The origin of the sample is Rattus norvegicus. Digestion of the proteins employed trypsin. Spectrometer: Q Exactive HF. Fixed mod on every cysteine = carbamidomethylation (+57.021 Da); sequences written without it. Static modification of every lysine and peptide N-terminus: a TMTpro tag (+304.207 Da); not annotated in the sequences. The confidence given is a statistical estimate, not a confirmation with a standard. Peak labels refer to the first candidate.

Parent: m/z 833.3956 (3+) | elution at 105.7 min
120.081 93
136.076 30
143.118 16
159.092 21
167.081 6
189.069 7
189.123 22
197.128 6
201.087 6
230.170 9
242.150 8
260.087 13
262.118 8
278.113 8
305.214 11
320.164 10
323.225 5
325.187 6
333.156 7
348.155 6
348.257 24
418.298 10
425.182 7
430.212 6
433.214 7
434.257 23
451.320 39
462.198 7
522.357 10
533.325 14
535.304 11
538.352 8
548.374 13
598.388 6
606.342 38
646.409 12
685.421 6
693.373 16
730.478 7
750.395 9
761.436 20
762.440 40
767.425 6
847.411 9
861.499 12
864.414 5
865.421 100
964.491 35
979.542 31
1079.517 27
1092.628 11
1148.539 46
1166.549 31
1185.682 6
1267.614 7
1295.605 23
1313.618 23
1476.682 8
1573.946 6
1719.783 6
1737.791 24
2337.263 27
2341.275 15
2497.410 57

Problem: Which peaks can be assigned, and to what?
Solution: 189.123 y_2; 320.164 y_3; 434.257 b_1; 535.304 b_2; 606.342 b_3; 693.373 b_4; 750.395 b_5; 865.421 b_6; 964.491 b_7; 1079.517 b_8; 1166.549 b_9; 1313.618 b_10; 1476.682 b_11; 1737.791 b_13; 430.212 y_4-H2O; 847.411 b_6-H2O; 1148.539 b_9-H2O; 1295.605 b_10-H2O; 1719.783 b_13-H2O; 189.069 internal MG; 201.087 internal AE; 242.150 internal IQ; 260.087 internal SGD; 262.118 internal NF; 278.113 internal YN; 333.156 internal NFA; 348.155 internal FAE; 425.182 internal FYN; 462.198 internal NFAE; 120.081 imm F; 136.076 imm Y; 305.214 intact tag

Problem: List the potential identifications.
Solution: ETASGDVDSFYNFAEIQMGI
Certainty: confident, 99%

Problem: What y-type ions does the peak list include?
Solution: y2 and y3.

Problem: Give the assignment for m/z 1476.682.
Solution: That peak, m/z 1476.682, is b_11: the first 11 residues (ETASGDVDSFY), charge 1+.